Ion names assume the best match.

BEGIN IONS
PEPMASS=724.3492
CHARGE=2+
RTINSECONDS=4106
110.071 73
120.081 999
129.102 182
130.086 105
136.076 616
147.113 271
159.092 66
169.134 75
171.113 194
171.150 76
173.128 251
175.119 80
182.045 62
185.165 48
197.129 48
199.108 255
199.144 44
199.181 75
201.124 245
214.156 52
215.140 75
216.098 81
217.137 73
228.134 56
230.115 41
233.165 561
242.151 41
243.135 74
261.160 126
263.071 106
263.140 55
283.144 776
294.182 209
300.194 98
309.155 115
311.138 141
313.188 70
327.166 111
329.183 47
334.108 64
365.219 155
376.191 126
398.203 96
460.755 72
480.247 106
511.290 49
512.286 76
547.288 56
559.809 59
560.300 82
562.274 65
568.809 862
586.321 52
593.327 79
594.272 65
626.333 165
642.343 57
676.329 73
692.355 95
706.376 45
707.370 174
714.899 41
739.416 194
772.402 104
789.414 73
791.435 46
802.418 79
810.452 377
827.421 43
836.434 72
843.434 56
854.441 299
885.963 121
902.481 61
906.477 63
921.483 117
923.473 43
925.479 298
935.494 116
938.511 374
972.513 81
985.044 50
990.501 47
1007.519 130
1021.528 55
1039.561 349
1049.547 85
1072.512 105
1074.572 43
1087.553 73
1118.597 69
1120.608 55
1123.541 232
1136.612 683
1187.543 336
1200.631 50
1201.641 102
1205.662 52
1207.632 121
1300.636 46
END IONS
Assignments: 147.113 (y1), 294.182 (y2), 365.219 (y3), 480.247 (y4), 593.327 (y5), 707.370 (y6), 854.441 (y7), 925.479 (y8), 1072.512 (y9), 1187.543 (y10), 594.272 (y10 2+), 1300.636 (y11), 261.160 (b2), 376.191 (b3), 129.102 (y1-H2O), 130.086 (y1-NH3), 836.434 (y7-H2O), 1123.541 (y10-CH4SO), 562.274 (y10-CH4SO 2+), 233.165 (a2), 692.355 (precursor-CH4SO 2+), 334.108 (int DM[+15.9949]A), 120.081 (imm F)
Best hit: FLDM[+15.9949]AFNLDAFK, 99%
Modified residues: oxidation on M4 | Monoisotopic mass: 1446.6853 Da | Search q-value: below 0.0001 | Measured neutral mass: 1446.684 Da

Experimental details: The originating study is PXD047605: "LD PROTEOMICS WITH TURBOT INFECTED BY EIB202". Origin (species): Scophthalmus maximus. Protease for the digest: trypsin. These are HCD spectra acquired on Q Exactive HF.